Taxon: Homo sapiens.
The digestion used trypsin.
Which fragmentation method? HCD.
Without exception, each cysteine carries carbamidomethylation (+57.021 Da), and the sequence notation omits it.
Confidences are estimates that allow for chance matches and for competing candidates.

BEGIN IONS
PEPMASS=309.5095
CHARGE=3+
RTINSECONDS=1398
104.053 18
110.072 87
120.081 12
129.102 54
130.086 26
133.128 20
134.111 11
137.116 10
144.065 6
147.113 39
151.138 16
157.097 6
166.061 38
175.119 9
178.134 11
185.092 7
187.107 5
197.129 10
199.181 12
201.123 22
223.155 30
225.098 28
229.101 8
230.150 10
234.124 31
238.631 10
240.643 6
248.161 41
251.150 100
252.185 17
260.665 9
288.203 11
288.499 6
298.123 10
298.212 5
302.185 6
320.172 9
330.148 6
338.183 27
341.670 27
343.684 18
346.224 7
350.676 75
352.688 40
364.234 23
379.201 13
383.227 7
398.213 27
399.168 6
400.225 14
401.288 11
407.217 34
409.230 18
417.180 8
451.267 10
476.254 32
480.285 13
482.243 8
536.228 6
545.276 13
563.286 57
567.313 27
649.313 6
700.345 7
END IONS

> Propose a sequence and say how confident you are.
1. LLHSPMTK (prob. 0.99)

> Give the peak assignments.
104.053 imm M, 110.072 imm H, 129.102 y1-H2O, 130.086 y1-NH3, 147.113 y1, 157.097 SP-CO internal, 185.092 SP internal, 199.181 a2, 223.155 LH-CO internal, 225.098 HS internal, 229.101 PM internal, 230.150 y2-H2O, 238.631 y4(2+), 248.161 y2, 251.150 LH internal, 320.172 LHS-H2O internal, 330.148 PMT internal, 338.183 LHS internal, 341.670 y6-H2O(2+), 346.224 b3-H2O, 350.676 y6(2+), 364.234 b3, 379.201 y3, 398.213 y7-H2O(2+), 407.217 y7(2+), 417.180 SPMT internal, 451.267 b4, 476.254 y4, 545.276 y5-H2O, 563.286 y5, 700.345 y6

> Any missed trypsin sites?
There are none.